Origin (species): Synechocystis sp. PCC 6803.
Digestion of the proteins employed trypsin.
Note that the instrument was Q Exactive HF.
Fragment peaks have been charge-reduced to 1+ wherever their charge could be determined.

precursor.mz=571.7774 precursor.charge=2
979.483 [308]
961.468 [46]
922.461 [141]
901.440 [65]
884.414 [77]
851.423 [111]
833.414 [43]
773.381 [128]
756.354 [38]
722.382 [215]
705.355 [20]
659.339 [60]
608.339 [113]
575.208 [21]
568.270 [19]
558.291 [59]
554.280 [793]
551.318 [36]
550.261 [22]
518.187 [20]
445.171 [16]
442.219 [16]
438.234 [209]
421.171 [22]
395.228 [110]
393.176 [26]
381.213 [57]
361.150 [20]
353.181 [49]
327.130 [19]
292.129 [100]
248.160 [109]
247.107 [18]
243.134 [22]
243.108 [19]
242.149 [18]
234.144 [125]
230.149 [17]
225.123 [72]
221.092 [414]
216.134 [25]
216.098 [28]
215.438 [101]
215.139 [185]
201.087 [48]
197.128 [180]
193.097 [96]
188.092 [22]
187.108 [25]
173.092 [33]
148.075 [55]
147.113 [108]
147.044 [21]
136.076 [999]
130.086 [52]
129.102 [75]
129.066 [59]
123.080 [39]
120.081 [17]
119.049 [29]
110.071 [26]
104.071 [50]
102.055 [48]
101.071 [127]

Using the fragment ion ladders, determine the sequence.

The neutral mass calculated from the precursor m/z 571.7774 and charge 2+ is 1141.540 Da.

y ladder from the C-terminus, baseline water + proton = 19.018:
y1 147.113: +128.095 = K
y2 234.144: +87.031 = S
y3 381.213: +147.069 = F
y4 438.234: +57.021 = G
y5 551.318: +113.084 = L/I
y6 608.339: +57.021 = G
y7 722.382: +114.043 = N
y8 851.423: +129.041 = E
y9 922.461: +71.038 = A
y10 979.483: +57.022 = G
From the last y ion to the intact peptide (MH+): 163.06 = Y

From the N-terminus, the b series, with one proton (1.007) as its origin:
b2 221.092: +220.085 = a gap that fits G + Y (order open)
b3 292.129: +71.037 = A
b4 421.171: +129.042 = E

Match = YGAENGLGFSK, mass (calc.) = 1141.540 Da. The steps do not tell L from I, so the letters chosen there are not shown by the ladders.

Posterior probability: 99%
Fragment annotation:
- 136.076: Y immonium
- 221.092: b2
- 979.483: y10
- 722.382: y7
- 438.234: y4
- 922.461: y9
- 101.071: internal GA-CO
- 234.144: y2
- 608.339: y6
- 851.423: y8
- 147.113: y1
- 292.129: b3
- 193.097: a2
- 129.102: y1-H2O
- 129.066: internal GA
- 381.213: y3
- 130.086: y1-NH3
- 353.181: y7-NH3(2+)
- 201.087: internal AE
- 102.055: E immonium
- 961.468: y10-H2O
- 833.414: y8-H2O
- 551.318: y5
- 173.092: internal AE-CO
- 393.176: a4
- 216.134: y2-H2O
- 421.171: b4
- 575.208: b6-NH3
- 705.355: y7-NH3
- 518.187: b5-NH3
- 120.081: F immonium